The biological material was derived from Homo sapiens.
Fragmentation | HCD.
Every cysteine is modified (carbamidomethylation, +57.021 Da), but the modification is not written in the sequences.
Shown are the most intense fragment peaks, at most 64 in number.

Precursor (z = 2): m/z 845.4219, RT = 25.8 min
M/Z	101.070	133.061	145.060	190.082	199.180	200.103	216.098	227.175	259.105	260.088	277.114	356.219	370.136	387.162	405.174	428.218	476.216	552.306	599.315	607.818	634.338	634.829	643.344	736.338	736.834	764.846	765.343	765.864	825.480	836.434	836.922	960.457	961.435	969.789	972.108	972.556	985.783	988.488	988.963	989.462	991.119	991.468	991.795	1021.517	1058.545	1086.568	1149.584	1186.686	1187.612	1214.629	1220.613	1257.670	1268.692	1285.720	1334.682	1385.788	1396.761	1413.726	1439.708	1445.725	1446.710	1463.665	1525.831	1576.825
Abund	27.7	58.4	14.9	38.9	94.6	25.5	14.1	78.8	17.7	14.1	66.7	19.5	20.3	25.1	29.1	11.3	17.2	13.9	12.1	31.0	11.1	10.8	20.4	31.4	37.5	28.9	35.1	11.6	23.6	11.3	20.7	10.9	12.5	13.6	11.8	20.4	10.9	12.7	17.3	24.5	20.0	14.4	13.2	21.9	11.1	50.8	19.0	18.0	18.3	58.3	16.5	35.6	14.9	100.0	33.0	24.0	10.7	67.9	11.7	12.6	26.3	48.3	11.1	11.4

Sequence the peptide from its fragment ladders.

Given a precursor m/z of 845.4219 and a charge of 2+, the neutral mass equals 1688.829 Da.

The y series goes from the C-terminus, and its starting value is water plus a proton (19.018):
y1 133.061: +114.043 = N
y2 190.082: +57.021 = G
y3 277.114: +87.032 = S
y4 405.174: +128.060 = Q
y5 476.216: +71.042 = A
y? 1463.665: +987.449 = residues not identified by this step
The whole peptide (MH+) lies 226.17 above the last y ion, matching maybe L/I + L/I

Take a proton (1.007) as the start and read the b series from the N-terminus:
b2 227.175: +226.168 = maybe L/I + L/I
b3 356.219: +129.044 = E
b? 1086.568: +730.349 = residues not identified by this step
b? 1214.629: +128.061 = Q
b? 1413.726: +199.097 = possibly A + Q
From the end of the b ladder to the whole peptide (MH+, less water): 258.10 = maybe E + E

Partial sequence: <gap 226.168>E<gap 730.349>QAQSGN.

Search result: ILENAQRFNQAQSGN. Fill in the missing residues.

IL accounts for the 226.168 gap (calc. 226.168).
NAQRFN accounts for the 730.349 gap (calc. 730.351).
Whole peptide: calculated 1688.823 Da, measured 1688.829.

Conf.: confident, 99%
Identified fragments:
133.061 y1
190.082 y2
277.114 y3
405.174 y4
476.216 y5
1463.665 y13
227.175 b2
356.219 b3
1086.568 b9
1214.629 b10
607.818 b10++
1413.726 b12
259.105 y3-H2O
260.088 y3-NH3
387.162 y4-H2O
634.338 b11-H2O++
634.829 b11-NH3++
199.180 a2
145.060 internal SG
200.103 internal AQ
216.098 internal QS
101.070 imm(Q)